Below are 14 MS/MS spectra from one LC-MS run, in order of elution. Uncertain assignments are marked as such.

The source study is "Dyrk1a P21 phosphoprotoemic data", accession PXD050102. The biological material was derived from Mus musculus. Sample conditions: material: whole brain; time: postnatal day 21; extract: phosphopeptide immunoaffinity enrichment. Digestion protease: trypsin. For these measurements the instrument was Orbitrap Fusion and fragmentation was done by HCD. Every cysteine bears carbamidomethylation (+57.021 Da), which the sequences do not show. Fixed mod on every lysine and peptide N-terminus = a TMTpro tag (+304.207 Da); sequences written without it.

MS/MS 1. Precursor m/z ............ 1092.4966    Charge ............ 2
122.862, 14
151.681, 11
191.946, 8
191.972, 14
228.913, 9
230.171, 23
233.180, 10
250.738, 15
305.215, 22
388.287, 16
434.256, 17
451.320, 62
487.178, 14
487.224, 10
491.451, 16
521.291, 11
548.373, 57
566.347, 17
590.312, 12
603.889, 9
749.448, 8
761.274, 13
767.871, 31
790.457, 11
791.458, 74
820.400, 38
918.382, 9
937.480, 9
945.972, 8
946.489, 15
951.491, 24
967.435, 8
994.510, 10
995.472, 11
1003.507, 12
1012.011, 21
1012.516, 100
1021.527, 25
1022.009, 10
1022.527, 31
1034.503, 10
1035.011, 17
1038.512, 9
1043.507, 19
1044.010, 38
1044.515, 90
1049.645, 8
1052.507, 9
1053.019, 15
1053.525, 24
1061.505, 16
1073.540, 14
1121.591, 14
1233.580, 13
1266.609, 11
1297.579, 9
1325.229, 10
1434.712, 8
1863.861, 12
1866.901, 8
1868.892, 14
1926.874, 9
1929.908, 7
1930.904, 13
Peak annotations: 451.32 [y1], 548.37 [y2], 749.45 [y4], 1038.51 [y6], 1266.61 [y8], 434.26 [b1], 918.38 [b5], 820.40 [b5-H3PO4], 1043.51 [prec-H3PO4++], 305.22 [intact tag], 1044.01 [prec-H3PO4++ iso1], 1044.52 [prec-H3PO4++ iso2]
Putative IDs: {"ETSES[Phospho]PMCESNPK": "65%", "ETS[Phospho]ESPMCESNPK": "20%", "ET[Phospho]SESPMCESNPK": "10%"}
The peaks do not settle the modification site.

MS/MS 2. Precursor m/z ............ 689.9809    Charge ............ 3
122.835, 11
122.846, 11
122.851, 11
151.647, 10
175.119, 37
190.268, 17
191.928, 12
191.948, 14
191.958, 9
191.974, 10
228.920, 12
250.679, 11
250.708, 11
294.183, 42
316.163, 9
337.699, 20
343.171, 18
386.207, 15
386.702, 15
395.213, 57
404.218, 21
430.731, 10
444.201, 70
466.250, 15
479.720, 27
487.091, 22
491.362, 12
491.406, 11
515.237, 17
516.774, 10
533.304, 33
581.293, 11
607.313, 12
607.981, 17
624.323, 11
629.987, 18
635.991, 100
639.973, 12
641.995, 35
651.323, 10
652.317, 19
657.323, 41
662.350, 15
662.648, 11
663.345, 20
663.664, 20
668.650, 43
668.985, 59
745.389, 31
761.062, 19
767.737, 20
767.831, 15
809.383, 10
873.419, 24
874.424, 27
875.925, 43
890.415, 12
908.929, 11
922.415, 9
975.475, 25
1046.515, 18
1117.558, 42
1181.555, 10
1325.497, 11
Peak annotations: 175.12 [y1], 533.30 [y5], 662.35 [y6], 809.38 [y7], 1181.56 [y11], 343.17 [b3++], 444.20 [b5++], 479.72 [b6++], 515.24 [b7++], 316.16 [y3-NH3], 745.39 [y7-CH4SO], 874.42 [y8-CH4SO], 975.48 [y9-CH4SO], 1046.52 [y10-CH4SO], 294.18 [b3-H3PO4++], 337.70 [b4-H3PO4++], 395.21 [b5-H3PO4++], 430.73 [b6-H3PO4++], 466.25 [b7-H3PO4++], 516.77 [b8-H3PO4++], 581.29 [b9-H3PO4++], 657.32 [prec-H3PO4+++], 668.65 [prec-CH4SO+++], 668.99 [prec-CH4SO+++ iso1]
Putative IDs: {"RGS[Phospho]SDAATEM[Oxidation]ESLSAR": "98%"}

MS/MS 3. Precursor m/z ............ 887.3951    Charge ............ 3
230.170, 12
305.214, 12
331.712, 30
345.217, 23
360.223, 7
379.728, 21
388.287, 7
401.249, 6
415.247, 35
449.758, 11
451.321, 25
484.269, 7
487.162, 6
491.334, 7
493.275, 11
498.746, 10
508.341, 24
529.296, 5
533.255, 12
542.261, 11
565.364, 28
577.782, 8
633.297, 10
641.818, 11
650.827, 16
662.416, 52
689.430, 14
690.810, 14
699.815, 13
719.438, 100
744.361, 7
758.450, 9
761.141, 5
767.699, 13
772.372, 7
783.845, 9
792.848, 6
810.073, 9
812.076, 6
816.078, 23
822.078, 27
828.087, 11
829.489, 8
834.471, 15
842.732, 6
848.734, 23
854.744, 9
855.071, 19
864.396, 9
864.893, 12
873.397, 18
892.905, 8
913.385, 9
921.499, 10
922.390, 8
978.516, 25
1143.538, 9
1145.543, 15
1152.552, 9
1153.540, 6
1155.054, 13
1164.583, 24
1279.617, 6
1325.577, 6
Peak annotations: 451.32 [y1], 508.34 [y2], 565.36 [y3], 662.42 [y4], 331.71 [y4++], 719.44 [y5], 360.22 [y5++], 834.47 [y6], 921.50 [y7], 978.52 [y8], 1164.58 [y10], 1279.62 [y11], 689.43 [b3], 345.22 [b3++], 758.45 [b4-H3PO4], 379.73 [b4-H3PO4++], 829.49 [b5-H3PO4], 415.25 [b5-H3PO4++], 498.75 [b6-H3PO4++], 542.26 [b7-H3PO4++], 577.78 [b8-H3PO4++], 699.82 [b10-H3PO4++], 792.85 [b12-H3PO4++], 922.39 [b15-H3PO4++], 854.74 [prec-H3PO4+++], 305.21 [intact tag], 855.07 [prec-H3PO4+++ iso1]
Putative IDs: {"LRDS[Phospho]AS[Phospho]SAEDGEGSDGPGGK": "90%", "LRDS[Phospho]ASS[Phospho]AEDGEGSDGPGGK": "5%"}
The peaks do not settle the modification site.

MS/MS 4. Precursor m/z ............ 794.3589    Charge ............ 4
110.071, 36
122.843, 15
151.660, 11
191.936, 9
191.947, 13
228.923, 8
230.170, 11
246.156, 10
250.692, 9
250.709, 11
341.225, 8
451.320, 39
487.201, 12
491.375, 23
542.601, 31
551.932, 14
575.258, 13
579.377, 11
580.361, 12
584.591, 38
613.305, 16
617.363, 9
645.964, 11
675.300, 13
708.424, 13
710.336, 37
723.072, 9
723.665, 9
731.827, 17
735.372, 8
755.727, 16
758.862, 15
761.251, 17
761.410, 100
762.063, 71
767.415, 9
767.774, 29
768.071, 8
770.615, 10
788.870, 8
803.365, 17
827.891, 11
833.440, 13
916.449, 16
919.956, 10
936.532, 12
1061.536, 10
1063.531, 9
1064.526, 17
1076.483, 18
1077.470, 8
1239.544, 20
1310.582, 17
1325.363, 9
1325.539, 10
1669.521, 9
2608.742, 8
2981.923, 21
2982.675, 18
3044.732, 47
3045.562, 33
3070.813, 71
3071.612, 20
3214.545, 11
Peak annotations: 246.16 [y2], 675.30 [y6], 803.37 [y7], 916.45 [y8], 1076.48 [y9], 1239.54 [y10], 1310.58 [y11], 584.59 [b12+++], 645.96 [b14+++], 710.34 [b10-H3PO4++], 758.86 [b11-H3PO4++], 110.07 [imm H]
Putative IDs: {"ET[Phospho]ETQDRGSEPHLAYCLQQEGDRA": "80%", "ETET[Phospho]QDRGSEPHLAYCLQQEGDRA": "10%", "something else": "10%"}
The peaks do not settle the modification site.

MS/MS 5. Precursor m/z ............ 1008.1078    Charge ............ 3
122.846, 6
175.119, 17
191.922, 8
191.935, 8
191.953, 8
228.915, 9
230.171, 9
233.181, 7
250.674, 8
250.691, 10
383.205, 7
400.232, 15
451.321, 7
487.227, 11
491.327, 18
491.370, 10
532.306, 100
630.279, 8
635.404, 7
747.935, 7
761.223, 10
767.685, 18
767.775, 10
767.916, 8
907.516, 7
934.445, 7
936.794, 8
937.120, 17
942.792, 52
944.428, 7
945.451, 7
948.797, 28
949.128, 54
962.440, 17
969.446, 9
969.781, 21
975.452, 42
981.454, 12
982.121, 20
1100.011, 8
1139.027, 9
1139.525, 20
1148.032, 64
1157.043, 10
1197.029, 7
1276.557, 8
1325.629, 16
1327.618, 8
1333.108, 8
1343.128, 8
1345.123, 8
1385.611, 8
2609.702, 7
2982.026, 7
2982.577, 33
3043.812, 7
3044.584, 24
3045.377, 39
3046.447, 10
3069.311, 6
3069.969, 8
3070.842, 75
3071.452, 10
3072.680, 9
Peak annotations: 175.12 [y1], 400.23 [y3], 962.44 [y8], 1276.56 [y11], 1197.03 [y21++], 630.28 [b3], 383.21 [y3-NH3], 944.43 [y8-H2O], 1148.03 [y21-H3PO4++], 532.31 [b3-H3PO4], 975.45 [prec-H3PO4+++]
Putative IDs: {"SGT[Phospho]PPRPGS[Phospho]VTNMQADECTATPQR": "25%", "SGT[Phospho]PPRPGSVT[Phospho]NMQADECTATPQR": "20%", "S[Phospho]GTPPRPGS[Phospho]VTNMQADECTATPQR": "5%", "S[Phospho]GTPPRPGSVT[Phospho]NMQADECTATPQR": "5%", "something else": "45%"}
The peaks do not settle the modification site.

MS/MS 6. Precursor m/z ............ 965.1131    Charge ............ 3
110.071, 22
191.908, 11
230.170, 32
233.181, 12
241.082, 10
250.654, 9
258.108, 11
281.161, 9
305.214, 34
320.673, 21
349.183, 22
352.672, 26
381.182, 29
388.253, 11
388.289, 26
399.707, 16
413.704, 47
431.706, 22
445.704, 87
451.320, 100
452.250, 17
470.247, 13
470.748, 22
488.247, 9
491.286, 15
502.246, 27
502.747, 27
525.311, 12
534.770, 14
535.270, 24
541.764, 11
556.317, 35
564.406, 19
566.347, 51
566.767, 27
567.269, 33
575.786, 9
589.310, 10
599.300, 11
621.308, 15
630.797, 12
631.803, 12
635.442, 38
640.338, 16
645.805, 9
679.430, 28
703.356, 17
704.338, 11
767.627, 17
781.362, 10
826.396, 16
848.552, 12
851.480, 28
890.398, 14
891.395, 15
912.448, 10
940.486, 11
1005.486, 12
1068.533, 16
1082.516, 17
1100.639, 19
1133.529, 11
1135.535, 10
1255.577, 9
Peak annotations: 451.32 [y1], 564.41 [y2], 635.44 [y3], 848.55 [y6], 525.31 [y9++], 556.32 [b2], 912.45 [b6], 1082.52 [b8-H3PO4], 541.76 [b8-H3PO4++], 110.07 [imm H], 305.21 [intact tag]
Putative IDs: {"NHPGSDTS[Phospho]PEAEAS[Phospho]SGGGGVALK": "35%", "NHPGSDTS[Phospho]PEAEASS[Phospho]GGGGVALK": "35%", "NHPGSDT[Phospho]SPEAEAS[Phospho]SGGGGVALK": "10%", "NHPGSDT[Phospho]SPEAEASS[Phospho]GGGGVALK": "5%", "something else": "15%"}
The peaks do not settle the modification site.

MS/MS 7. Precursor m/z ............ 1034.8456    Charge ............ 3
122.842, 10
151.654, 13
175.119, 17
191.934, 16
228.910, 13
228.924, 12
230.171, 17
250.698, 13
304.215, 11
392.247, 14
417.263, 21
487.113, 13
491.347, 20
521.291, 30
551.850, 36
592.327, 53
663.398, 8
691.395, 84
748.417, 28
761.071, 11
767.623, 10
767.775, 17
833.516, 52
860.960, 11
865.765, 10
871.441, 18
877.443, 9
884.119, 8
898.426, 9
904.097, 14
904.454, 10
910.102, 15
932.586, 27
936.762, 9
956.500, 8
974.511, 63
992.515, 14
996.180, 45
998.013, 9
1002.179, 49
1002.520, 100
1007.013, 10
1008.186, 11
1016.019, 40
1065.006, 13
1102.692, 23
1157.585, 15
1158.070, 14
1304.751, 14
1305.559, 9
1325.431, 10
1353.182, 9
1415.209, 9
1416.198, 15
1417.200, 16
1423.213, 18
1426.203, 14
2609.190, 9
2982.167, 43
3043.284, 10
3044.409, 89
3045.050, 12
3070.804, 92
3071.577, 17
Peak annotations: 175.12 [y1], 304.22 [y2++], 833.52 [y4], 417.26 [y4++], 932.59 [y5], 1102.69 [y7], 551.85 [y7++], 1304.75 [y9], 860.96 [y13++], 1065.01 [y17++], 392.25 [b1], 521.29 [b2], 592.33 [b3], 691.40 [b4], 748.42 [b5], 974.51 [b7], 1016.02 [y17-H3PO4++], 1157.59 [y20-H3PO4++], 956.50 [b7-H2O], 663.40 [a4], 1002.18 [prec-H3PO4+++], 1002.52 [prec-H3PO4+++ iso1]
Putative IDs: {"SEAVGPEPGS[Phospho]SGEETSDAVVPEKR": "45%", "SEAVGPEPGSS[Phospho]GEETSDAVVPEKR": "45%", "SEAVGPEPGSSGEET[Phospho]SDAVVPEKR": "5%"}
The peaks do not settle the modification site.

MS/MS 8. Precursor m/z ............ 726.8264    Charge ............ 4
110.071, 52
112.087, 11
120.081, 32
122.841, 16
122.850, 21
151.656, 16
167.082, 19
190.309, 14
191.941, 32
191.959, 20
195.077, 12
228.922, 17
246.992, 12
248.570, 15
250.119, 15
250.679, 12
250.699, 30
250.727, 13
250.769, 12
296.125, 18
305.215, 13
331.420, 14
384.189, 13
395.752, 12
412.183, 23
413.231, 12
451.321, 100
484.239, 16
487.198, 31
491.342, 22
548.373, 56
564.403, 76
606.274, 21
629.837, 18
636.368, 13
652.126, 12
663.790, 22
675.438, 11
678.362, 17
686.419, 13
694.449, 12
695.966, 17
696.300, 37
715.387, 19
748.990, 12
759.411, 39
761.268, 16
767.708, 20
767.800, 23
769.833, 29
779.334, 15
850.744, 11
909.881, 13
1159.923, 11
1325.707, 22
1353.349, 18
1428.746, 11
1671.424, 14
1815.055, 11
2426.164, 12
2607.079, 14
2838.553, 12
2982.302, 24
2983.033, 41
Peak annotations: 451.32 [y1], 564.40 [y2], 395.75 [y4++], 715.39 [b3], 484.24 [b5++], 606.27 [b7++], 663.79 [b8++], 909.88 [b12++], 675.44 [y3-H2O], 769.83 [b10-H2O++], 110.07 [imm H], 120.08 [imm F], 305.22 [intact tag]
Putative IDs: {"HSWHDEDDETFDES[Phospho]PELK": "85%", "something else": "15%"}

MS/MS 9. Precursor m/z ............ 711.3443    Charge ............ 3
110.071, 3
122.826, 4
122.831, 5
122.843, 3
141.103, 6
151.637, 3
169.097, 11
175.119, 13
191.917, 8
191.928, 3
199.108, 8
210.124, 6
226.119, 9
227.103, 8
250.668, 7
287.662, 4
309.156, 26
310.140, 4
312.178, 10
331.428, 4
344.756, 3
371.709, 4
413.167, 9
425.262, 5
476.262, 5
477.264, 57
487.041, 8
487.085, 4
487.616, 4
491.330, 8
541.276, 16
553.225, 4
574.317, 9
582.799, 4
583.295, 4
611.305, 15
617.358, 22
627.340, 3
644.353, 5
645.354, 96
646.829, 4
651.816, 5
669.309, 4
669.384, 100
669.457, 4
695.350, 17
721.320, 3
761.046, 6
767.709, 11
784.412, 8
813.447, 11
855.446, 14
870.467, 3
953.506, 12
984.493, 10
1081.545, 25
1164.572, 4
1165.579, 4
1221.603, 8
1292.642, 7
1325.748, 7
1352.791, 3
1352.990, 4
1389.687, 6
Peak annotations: 175.12 [y1], 312.18 [y2], 425.26 [y3], 669.38 [y5], 784.41 [y6], 855.45 [y7], 984.49 [y8], 1081.55 [y9], 541.28 [y9++], 477.26 [b2], 574.32 [b3], 645.35 [b4], 813.45 [b6], 870.47 [b7], 1164.57 [y10-H3PO4], 582.80 [y10-H3PO4++], 1221.60 [y11-H3PO4], 611.31 [y11-H3PO4++], 1292.64 [y12-H3PO4], 646.83 [y12-H3PO4++], 1389.69 [y13-H3PO4], 695.35 [y13-H3PO4++], 627.34 [b4-H2O], 953.51 [b8-H3PO4], 617.36 [a4], 141.10 [PA-CO internal], 169.10 [PA internal], 199.11 [PE-CO internal], 226.12 [PAG internal], 227.10 [PE internal], 413.17 [PEAD internal], 110.07 [imm H], 583.30 [y10-H3PO4++ iso1], 1165.58 [y10-H3PO4 iso1]
Putative IDs: {"GDPAPAGT[Phospho]PEADPFLHR": "99%"}

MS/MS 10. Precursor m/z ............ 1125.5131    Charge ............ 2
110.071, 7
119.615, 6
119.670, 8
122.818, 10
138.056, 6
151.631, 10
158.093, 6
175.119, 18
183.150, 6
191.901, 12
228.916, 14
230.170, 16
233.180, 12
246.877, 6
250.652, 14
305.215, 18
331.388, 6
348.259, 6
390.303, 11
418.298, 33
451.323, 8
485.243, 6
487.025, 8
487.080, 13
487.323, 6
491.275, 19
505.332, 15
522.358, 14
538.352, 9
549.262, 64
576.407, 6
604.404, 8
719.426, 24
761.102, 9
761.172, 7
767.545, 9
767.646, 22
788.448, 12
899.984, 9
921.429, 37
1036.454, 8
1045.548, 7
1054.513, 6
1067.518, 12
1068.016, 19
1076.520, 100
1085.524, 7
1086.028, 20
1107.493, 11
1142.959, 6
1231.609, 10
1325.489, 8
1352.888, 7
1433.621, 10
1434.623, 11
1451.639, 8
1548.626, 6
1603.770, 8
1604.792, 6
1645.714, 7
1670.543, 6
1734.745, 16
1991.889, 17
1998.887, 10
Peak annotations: 175.12 [y1], 549.26 [y5], 921.43 [y9], 1036.45 [y10], 1107.49 [y11], 418.30 [b1], 505.33 [b2], 604.40 [b3], 719.43 [b4], 158.09 [y1-NH3], 1433.62 [y14-H3PO4], 1734.75 [y17-H3PO4], 487.32 [b2-H2O], 788.45 [b5-H3PO4], 1045.55 [b7-H3PO4], 1231.61 [b9-H3PO4], 1603.77 [b13-H3PO4], 390.30 [a1], 576.41 [a3], 1076.52 [prec-H3PO4++], 305.22 [intact tag], 1434.62 [y14-H3PO4 iso1]
Putative IDs: {"LSVDS[Phospho]QEADSGLDSGTER": "99%"}

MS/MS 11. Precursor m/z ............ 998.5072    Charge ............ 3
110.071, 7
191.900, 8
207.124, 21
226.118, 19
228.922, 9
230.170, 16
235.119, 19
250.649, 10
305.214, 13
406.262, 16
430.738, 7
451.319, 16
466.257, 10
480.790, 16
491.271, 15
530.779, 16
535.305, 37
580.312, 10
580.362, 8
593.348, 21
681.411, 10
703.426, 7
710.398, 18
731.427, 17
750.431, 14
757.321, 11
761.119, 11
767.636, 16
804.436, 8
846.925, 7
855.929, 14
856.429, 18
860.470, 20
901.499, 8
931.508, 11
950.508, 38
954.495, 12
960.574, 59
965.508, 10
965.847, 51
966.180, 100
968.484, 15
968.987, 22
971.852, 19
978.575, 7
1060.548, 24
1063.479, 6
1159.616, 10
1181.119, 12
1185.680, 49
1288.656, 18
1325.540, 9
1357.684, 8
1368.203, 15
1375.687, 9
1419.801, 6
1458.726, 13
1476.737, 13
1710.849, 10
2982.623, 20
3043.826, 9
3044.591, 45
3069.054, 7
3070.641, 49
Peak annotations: 451.32 [y1], 580.36 [y2], 681.41 [y3], 406.26 [b1], 535.31 [b2], 731.43 [b4], 860.47 [b5], 931.51 [b6], 1060.55 [b7], 1159.62 [b8], 1288.66 [b9], 1375.69 [b10], 1476.74 [b11], 1710.85 [b13], 855.93 [b13++], 968.48 [b15++], 750.43 [y4-H3PO4], 960.57 [y6-H3PO4], 480.79 [y6-H3PO4++], 1185.68 [y8-H3PO4], 593.35 [y8-H3PO4++], 1419.80 [y10-H3PO4], 710.40 [y10-H3PO4++], 804.44 [y12-H3PO4++], 1181.12 [y19-H3PO4++], 1357.68 [b10-H2O], 1458.73 [b11-H2O], 846.93 [b13-H2O++], 703.43 [a4], 965.85 [prec-H3PO4+++], 207.12 [PH-CO internal], 226.12 [PQ internal], 235.12 [PH internal], 110.07 [imm H], 305.21 [intact tag], 856.43 [b13++ iso1], 966.18 [prec-H3PO4+++ iso1], 968.99 [b15++ iso1]
Putative IDs: {"TEPVEAEVESTPHPQPLS[Phospho]TEK": "98%"}

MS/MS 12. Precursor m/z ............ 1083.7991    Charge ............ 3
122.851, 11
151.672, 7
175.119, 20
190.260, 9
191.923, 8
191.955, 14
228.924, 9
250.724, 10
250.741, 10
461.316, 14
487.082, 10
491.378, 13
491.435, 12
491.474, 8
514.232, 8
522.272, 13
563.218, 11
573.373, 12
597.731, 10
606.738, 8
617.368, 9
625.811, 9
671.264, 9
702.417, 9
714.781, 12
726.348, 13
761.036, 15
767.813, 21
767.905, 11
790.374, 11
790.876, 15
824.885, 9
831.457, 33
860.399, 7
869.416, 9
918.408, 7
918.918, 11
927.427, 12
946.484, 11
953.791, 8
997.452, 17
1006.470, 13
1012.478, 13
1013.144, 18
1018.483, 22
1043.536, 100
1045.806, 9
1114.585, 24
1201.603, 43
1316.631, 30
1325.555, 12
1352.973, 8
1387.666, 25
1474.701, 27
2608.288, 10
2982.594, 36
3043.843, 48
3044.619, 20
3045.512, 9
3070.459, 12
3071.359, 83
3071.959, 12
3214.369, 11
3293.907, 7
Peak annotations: 175.12 [y1], 573.37 [y5], 702.42 [y6], 831.46 [y7], 946.48 [y8], 1043.54 [y9], 522.27 [y9++], 1201.60 [y11], 1316.63 [y12], 1387.67 [y13], 1474.70 [y14], 461.32 [b1], 563.22 [b6++], 606.74 [b7++], 617.37 [b3-H3PO4], 514.23 [b6-H3PO4++], 597.73 [b7-H2O++], 671.26 [b8-H2O++], 714.78 [b9-H2O++]
Putative IDs: {"RSS[Phospho]S[Phospho]NESFSSNQSADSAPDEETLALR": "55%", "RS[Phospho]SS[Phospho]NESFSSNQSADSAPDEETLALR": "40%"}
The peaks do not settle the modification site.

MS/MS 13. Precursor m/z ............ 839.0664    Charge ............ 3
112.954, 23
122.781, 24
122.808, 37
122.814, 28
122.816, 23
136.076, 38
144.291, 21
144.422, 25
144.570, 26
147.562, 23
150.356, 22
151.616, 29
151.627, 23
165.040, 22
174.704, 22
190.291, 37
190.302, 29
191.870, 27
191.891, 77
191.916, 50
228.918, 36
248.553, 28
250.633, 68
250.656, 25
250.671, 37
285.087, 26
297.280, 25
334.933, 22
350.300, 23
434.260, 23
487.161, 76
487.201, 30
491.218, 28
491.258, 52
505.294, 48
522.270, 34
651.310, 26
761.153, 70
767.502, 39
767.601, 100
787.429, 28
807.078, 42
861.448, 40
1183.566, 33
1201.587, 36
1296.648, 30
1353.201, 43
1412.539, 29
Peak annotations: 522.27 [y4], 651.31 [y5], 861.45 [y7], 434.26 [b1], 505.29 [b2], 787.43 [b6], 1201.59 [y11-H3PO4], 136.08 [imm Y]
Putative IDs: {"EAPAGGSGDGLSSPS[Phospho]PLEYSPR": "60%", "EAPAGGSGDGLSS[Phospho]PSPLEYSPR": "20%", "something else": "20%"}
The peaks do not settle the modification site.

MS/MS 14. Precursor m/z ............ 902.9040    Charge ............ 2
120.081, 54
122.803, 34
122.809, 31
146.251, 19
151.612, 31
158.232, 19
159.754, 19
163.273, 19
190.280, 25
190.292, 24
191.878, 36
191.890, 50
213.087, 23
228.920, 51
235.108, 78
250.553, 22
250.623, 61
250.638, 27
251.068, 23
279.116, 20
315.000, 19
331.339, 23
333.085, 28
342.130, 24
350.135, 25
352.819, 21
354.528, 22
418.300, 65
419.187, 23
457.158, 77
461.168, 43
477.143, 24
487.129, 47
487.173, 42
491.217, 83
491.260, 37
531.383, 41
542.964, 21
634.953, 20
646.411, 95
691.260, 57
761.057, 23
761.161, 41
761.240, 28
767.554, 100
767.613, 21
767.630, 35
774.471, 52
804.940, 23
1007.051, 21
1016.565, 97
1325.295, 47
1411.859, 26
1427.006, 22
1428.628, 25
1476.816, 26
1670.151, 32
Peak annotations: 333.09 [y2], 418.30 [b1], 531.38 [b2], 646.41 [b3], 774.47 [b4], 1016.57 [b6], 235.11 [y2-H3PO4], 350.14 [y3-H3PO4], 691.26 [y6-H3PO4], 342.13 [PDE internal], 457.16 [PDED internal], 120.08 [imm F]
Putative IDs: {"LLDQQNPDEDFS[Phospho]": "99%"}